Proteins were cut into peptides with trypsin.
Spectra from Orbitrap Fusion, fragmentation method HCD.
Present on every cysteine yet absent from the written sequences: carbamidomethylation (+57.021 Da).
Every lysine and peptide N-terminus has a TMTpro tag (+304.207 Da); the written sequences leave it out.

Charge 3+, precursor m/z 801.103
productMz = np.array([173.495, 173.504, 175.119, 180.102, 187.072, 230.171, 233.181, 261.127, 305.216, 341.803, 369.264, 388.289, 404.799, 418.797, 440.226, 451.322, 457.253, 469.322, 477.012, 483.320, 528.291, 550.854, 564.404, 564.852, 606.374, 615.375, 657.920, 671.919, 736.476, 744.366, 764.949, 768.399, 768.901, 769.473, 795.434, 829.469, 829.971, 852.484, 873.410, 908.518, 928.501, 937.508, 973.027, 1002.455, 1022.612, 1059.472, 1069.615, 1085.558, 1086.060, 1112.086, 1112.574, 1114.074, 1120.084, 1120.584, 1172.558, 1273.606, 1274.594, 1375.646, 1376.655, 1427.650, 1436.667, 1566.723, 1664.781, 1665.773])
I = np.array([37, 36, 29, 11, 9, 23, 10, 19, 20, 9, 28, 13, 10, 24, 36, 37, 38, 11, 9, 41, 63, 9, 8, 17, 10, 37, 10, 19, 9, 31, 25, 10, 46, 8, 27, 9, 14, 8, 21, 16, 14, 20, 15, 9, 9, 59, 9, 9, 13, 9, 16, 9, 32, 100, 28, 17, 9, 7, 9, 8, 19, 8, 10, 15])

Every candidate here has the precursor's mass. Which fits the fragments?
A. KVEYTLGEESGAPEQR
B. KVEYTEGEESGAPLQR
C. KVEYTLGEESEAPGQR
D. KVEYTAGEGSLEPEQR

Best fit: C
Ion matches (b and y): 18 for A, 11 for B, 21 for C and 11 for D.

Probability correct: 99%
Assigned peaks:
175.119	y1+
187.072	int(GE)
305.216	whole tag
369.264	b1++
418.797	b2++
440.226	y4-NH3+
457.253	y4+
483.320	b3++
528.291	y5+
564.852	b4++
606.374	b5-H2O++
615.375	b5++
671.919	b6++
744.366	y7+
764.949	b8++
795.434	p-NH3+++
829.469	b9++
829.971	b9++ isotope
873.410	y8+
928.501	b11-H2O++
937.508	b11++
973.027	b12++
1002.455	y9+
1059.472	y10+
1172.558	y11+
1273.606	y12+
1436.667	y13+
1664.781	y15+
1665.773	y15+ isotope